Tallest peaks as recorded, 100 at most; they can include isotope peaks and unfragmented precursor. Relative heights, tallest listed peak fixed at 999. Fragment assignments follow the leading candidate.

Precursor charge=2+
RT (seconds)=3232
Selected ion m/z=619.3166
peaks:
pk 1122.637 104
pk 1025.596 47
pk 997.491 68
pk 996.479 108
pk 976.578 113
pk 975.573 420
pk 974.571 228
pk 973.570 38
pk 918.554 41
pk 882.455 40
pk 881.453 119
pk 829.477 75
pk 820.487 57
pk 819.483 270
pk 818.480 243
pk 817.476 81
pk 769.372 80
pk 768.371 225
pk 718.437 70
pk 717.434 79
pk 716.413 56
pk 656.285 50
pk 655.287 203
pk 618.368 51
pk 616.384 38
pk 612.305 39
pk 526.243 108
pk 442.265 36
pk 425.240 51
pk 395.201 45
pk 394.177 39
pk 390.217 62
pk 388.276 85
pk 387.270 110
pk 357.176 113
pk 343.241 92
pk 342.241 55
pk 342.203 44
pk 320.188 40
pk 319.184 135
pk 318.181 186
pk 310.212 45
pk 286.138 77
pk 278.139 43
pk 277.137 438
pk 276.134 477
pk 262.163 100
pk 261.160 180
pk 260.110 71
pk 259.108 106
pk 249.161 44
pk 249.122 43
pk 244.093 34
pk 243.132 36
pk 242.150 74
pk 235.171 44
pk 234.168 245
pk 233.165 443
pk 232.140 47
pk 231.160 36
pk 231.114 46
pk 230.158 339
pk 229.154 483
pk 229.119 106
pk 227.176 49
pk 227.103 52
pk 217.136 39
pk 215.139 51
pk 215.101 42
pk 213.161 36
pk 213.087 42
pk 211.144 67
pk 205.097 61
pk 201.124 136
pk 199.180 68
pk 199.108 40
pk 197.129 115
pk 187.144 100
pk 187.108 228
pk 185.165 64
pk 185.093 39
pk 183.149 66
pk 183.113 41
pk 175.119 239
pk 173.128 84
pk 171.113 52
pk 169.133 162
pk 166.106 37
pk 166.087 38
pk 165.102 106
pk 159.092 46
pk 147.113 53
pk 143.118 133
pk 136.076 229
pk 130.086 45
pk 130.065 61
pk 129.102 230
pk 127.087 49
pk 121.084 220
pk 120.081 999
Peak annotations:
| m/z | ion |
|---|---|
| 175.119 | y1 |
| 232.140 | y2 |
| 395.201 | y3 |
| 526.243 | y4 |
| 655.287 | y5 |
| 768.371 | y6 |
| 881.453 | y7 |
| 996.479 | y8 |
| 242.150 | b3 |
| 357.176 | b4 |
| 136.076 | imm Y |
| 656.285 | y5 isotope |
| 769.372 | y6 isotope |
| 882.455 | y7 isotope |
| 997.491 | y8 isotope |
Sequence: AGLDLLEMYGR
Match probability: 0.99
Mods: none; Error: +1.1 ppm; Matched intensity: 15%; Bonds covered: 8 of 10; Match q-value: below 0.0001; Neutral mass: 1236.619 Da; Specificity: one end was not made by the enzyme; Order not fixed by the main ion series: A1-L3

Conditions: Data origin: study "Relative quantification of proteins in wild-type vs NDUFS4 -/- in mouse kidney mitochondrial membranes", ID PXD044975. Origin (species): Mus musculus. Sample conditions: material: kidney mitochondrial membranes; genotype: Ndufs4 knockout (-/-); health: Leigh syndrome model; time: age 4-5 weeks. Proteins were digested with trypsin. For these measurements the instrument was Q Exactive HF and fragmentation was done by HCD.